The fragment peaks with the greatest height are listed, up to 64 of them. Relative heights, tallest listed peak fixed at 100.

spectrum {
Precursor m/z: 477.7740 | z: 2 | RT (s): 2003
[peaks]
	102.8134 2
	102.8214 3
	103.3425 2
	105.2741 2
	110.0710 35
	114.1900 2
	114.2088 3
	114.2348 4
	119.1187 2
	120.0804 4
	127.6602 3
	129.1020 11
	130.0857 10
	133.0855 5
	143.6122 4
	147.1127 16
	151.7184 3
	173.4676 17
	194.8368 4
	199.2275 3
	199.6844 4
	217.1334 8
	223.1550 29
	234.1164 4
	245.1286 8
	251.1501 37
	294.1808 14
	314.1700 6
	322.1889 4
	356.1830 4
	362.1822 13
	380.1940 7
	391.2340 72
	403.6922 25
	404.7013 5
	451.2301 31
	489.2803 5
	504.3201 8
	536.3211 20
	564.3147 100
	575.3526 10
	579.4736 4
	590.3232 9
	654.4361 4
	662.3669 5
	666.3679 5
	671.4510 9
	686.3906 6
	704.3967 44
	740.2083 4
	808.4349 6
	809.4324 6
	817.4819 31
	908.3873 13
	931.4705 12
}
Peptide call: HLEALPFK
Estimated probability: 99%
Calculated monoisotopic mass: 953.5335 Da; Precursor mass error: -0.0 ppm; Matched intensity: 75%; Backbone bonds with an ion: 7 of 7; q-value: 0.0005; Protein match: phosphoglycerate dehydrogenase (ser3, B6K248)
Identified fragments:
  564.3147 b5
  391.2340 y3
  704.3967 y6
  251.1501 b2
  110.0710 imm(H)
  817.4819 y7
  451.2301 b4
  223.1550 a2
  536.3211 a5
  147.1127 y1
  294.1808 y2
  362.1822 b3-H2O
  129.1020 y1-H2O
  130.0857 y1-NH3
  575.3526 y5
  245.1286 int. PF
  504.3201 y4
  217.1334 int. PF-CO
  380.1940 b3
  809.4324 b7 M+1
  314.1700 int. LEA
  808.4349 b7
  686.3906 y6-H2O
  120.0804 imm(F)

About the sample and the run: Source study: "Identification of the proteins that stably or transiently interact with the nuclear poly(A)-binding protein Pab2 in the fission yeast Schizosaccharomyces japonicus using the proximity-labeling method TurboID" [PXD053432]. The origin of the sample is Schizosaccharomyces japonicus. The study asks which proteins stably or transiently associate with the nuclear poly(A)-binding protein Pab2 in fission yeast Schizosaccharomyces japonicus, as part of work on Pab2's role in centromeric heterochromatin. Biotinylated proteins from a strain expressing Pab2-TurboID were compared with those from the untagged parental strain. Experimental condition: material: vegetative cells; genotype: parental strain (untagged); treatment: no bait (parental control); extract: streptavidin enrichment of biotinylated proteins. The proteins were cleaved with trypsin. Instrument used: Orbitrap Fusion. Fragmentation used: HCD.